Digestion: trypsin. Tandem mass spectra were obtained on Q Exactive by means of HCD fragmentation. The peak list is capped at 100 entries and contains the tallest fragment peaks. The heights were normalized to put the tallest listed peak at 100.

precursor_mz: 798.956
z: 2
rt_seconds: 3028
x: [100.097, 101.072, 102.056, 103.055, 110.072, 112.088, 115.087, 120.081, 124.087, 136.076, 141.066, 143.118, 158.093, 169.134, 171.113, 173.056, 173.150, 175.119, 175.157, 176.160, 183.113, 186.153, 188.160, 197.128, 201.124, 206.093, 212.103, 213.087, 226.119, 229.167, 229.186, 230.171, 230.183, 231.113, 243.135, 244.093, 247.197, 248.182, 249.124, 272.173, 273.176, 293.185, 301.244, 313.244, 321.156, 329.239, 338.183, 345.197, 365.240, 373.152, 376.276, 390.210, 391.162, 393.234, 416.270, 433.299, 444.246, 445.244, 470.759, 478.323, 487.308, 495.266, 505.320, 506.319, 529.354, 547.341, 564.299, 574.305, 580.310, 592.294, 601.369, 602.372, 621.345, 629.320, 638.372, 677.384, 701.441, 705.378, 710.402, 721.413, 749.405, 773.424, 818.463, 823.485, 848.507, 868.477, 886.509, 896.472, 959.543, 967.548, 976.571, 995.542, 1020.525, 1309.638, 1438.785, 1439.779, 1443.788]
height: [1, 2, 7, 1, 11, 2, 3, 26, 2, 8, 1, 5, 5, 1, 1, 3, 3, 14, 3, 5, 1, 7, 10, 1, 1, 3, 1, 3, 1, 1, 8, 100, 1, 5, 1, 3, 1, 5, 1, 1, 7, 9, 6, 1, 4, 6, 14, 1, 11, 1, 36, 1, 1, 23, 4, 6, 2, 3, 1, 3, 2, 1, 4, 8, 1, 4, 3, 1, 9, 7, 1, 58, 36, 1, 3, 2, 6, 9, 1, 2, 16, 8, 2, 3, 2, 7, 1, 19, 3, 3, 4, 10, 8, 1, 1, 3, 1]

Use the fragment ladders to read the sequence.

Precursor (2+) at m/z 798.956: neutral mass 1595.897 Da.

y fragments, read from the C-terminus, starting with one water and one proton (19.018):
y1 376.276: +357.258 = K(+229.16)
y2 505.320: +129.044 = E
y3 602.372: +97.052 = P
y4 701.441: +99.069 = V
y5 848.507: +147.066 = F
y6 976.571: +128.064 = Q
From the end of the y ladder to the whole peptide (MH+): 620.33 = unidentified residues

Start at 1.007 (a proton) and follow the b series from the N-terminus:
b1 393.234: +392.227 = Y with the terminal +229.16
b2 506.319: +113.085 = L/I
b3 621.345: +115.026 = D
b4 749.405: +128.060 = Q
b5 896.472: +147.067 = F
b6 995.542: +99.070 = V
Subtract the last b ion from the whole peptide (MH+, less water): 583.35 = unidentified residues

Calculated mass 1595.896 Da; matched peptide [TMT6plex]-YLDQFVPEK[TMT6plex]. The masses do not tell L from I, so that choice is not read from the ladders.

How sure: secure
Ions assigned: {"y1": 376.276, "y2": 505.320, "y3": 602.372, "y4": 701.441, "y5": 848.507, "y6": 976.571, "b1": 393.234, "b2": 506.319, "b3": 621.345, "b4": 749.405, "b5": 896.472, "b6": 995.542, "y2-H2O": 487.308, "y6-NH3": 959.543, "a1": 365.240, "a2": 478.323, "a4": 721.413, "a5": 868.477, "a6": 967.548, "internal VP-CO": 169.134, "internal VP": 197.128, "internal DQ": 244.093, "internal DQF": 391.162, "Q immonium": 101.072, "E immonium": 102.056, "F immonium": 120.081, "Y immonium": 136.076, "tag ion": 230.171}